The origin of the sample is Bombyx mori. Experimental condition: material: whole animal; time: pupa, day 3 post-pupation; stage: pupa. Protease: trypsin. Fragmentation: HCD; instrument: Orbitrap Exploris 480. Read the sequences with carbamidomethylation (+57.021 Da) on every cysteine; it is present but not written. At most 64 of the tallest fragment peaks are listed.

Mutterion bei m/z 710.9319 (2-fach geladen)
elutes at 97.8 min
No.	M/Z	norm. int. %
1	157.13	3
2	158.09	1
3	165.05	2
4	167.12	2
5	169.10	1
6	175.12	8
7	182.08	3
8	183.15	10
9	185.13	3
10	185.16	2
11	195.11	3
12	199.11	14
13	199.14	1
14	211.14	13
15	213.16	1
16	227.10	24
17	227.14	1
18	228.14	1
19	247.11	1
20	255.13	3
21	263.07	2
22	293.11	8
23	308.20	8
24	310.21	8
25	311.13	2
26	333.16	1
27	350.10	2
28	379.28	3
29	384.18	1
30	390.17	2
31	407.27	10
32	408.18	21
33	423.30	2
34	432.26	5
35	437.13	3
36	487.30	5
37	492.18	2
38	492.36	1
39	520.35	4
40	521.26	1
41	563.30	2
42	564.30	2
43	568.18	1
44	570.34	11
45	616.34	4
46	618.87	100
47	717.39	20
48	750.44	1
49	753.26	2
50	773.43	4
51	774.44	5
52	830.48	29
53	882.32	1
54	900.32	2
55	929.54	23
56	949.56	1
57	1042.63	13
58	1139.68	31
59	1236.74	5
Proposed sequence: LAPPLVITEAQIR, probability 0.99
Molecular formula: C65H113N17O18 | Bonds covered: 9 of 12 | Taxon: Bombyx mori | Neutral mass: 1419.849 Da | Order not fixed by the main ion series: L1-A2, A10-I12
Annotation: 157.13 = a2, 158.09 = y1-NH3, 167.12 = b2-H2O, 169.10 = AP internal, 175.12 = y1, 183.15 = PL-CO internal, 185.13 = b2, 185.16 = LV-CO internal, 195.11 = PP internal, 211.14 = PL internal, 213.16 = LV internal, 308.20 = PPL internal, 310.21 = PLV internal, 407.27 = PPLV internal, 423.30 = PLVI internal, 487.30 = y4, 520.35 = PPLVI internal, 570.34 = y10²⁺, 616.34 = y5, 618.87 = y11²⁺, 717.39 = y6, 830.48 = y7, 929.54 = y8, 1042.63 = y9, 1139.68 = y10, 1236.74 = y11